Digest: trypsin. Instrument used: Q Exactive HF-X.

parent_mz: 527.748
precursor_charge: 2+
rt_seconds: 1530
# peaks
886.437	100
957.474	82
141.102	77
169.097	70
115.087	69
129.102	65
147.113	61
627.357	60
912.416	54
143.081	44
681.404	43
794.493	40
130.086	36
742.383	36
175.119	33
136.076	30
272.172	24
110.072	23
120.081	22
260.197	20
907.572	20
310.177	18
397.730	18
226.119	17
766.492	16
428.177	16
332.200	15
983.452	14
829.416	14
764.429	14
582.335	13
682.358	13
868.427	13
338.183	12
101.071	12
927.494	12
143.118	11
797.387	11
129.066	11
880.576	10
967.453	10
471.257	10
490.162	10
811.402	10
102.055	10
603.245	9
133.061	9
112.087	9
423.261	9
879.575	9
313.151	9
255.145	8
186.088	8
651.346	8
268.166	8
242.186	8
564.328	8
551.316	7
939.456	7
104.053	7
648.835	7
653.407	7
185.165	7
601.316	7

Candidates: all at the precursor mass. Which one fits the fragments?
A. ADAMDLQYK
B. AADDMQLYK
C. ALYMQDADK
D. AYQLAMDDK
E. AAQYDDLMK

Chosen: B (AADDMQLYK).

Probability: 99%
Fragment ions: immonium Q 101.071; immonium M 104.053; a2 115.087; y1-18 129.102; y1-17 130.086; immonium Y 136.076; b2 143.081; y1 147.113; y2 310.177; y3 423.261; internal DDMQ 490.162; y4 551.316; y5 682.358; y6 797.387; y7 912.416; y8 983.452